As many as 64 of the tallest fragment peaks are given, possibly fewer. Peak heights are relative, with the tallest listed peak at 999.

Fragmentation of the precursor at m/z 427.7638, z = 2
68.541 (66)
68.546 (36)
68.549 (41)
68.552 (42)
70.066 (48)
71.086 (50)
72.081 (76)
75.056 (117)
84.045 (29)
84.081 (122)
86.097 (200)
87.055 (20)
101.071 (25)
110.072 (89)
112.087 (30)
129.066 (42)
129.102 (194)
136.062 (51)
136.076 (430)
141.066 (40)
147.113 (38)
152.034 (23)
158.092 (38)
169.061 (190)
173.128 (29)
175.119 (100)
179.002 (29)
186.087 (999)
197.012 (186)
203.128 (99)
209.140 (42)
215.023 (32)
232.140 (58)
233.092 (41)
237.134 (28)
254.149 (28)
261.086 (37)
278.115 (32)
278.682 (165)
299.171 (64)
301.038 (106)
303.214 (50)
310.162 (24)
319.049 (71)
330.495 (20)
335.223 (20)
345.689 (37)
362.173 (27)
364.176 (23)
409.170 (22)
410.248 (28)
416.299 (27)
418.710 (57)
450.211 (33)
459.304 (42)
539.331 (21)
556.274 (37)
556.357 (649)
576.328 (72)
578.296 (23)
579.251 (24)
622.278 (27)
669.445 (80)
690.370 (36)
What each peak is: y1 +K (147.113); y2 +R (303.214); y4 +GV (459.304); y5 +P (556.357); y5^2 (278.682); y6 +I (669.445); y6^2 (335.223); b2 +GQ (186.087); b3 +I (299.171); y1-18 (129.102); y5-17 (539.331); b2-17 (169.061); a2 (158.092); int PGV (254.149); Imm-P (70.066); Imm-V (72.081); Imm-Q-17 (84.045); Imm-K-17 (84.081); Imm-L/I (86.097); Imm-Q (101.071); Imm-R-17 (112.087)
Proposed sequence: GQIPGVRK [0.99]
Mods: none
Formula: C37H67N13O10
Mass error: -0.4 ppm
Backbone bonds with an ion: 5 of 7
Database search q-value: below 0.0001
Protein: Small ribosomal subunit protein uS14B (rpsZ, P66411)
Residues: 51-58
Organism: Staphylococcus aureus
Neutral mass: 853.513 Da
Order not shown by the fragments: G1-Q2, G5-V6

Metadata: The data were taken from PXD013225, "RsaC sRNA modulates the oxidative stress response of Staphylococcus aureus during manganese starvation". The sample was obtained from Staphylococcus aureus. Cytoplasmic protein extracts from cells grown 6 h, trypsin digestion, label-free spectral count nanoLC-MS/MS (TripleTOF 5600 or Q Exactive), in triplicate. Sample details: material: cytoplasmic proteins; method: label-free nanoLC-MS/MS. The digesting enzyme was trypsin.